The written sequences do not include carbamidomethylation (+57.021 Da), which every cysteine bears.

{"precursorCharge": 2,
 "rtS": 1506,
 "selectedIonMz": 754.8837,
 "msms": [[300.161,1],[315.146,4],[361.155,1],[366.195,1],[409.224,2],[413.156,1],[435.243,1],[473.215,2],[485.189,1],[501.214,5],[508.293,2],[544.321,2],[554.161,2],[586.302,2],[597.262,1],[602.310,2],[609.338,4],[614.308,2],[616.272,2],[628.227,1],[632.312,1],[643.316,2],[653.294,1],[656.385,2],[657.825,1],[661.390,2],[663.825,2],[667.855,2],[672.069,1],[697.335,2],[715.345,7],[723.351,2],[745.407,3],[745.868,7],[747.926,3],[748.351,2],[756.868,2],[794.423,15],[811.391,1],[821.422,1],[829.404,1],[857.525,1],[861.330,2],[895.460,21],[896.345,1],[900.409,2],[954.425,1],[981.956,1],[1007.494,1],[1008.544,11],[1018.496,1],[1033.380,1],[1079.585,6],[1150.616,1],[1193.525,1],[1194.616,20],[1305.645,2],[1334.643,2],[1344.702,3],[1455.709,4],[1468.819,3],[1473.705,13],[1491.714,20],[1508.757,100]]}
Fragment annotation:
1508.76: parent
895.46: y8
1194.62: y11
794.42: y7
1008.54: y9
715.35: b6
745.87: parent-H2O^2
1079.59: y10
501.21: b4
609.34: y5
315.15: b2
697.34: b6-H2O
409.22: y3
900.41: b8
473.22: a4
1305.65: y12-NH3
508.29: y4
1334.64: b12
597.26: b5-NH3
Peptide call: WQDALTGQTVYAR [0.99]
PTMs: none
Chemical formula: C67H101N19O21
Monoisotopic mass: 1507.7419 Da
Mass error: +7.2 ppm
Share of listed intensity explained: 67%
Bond coverage: 9 of 12
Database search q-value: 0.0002
Precursor neutral mass: 1507.753 Da

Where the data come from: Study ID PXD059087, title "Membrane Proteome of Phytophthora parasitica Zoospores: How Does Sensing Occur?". The sample originates from Phytophthora nicotianae. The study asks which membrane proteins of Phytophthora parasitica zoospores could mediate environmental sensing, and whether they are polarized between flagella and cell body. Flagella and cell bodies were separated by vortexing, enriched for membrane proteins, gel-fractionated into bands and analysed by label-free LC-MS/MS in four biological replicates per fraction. Sample details: material: zoospore flagella membrane fraction; time: zoospore stage; medium: V8 liquid medium, then 2% water agar for 7 days, zoospores released in water; extract: membrane-enriched (Mem-PER), SDS-PAGE gel band in-gel tryptic digest. The digesting enzyme was trypsin. Mass spectrometer: timsTOF Pro.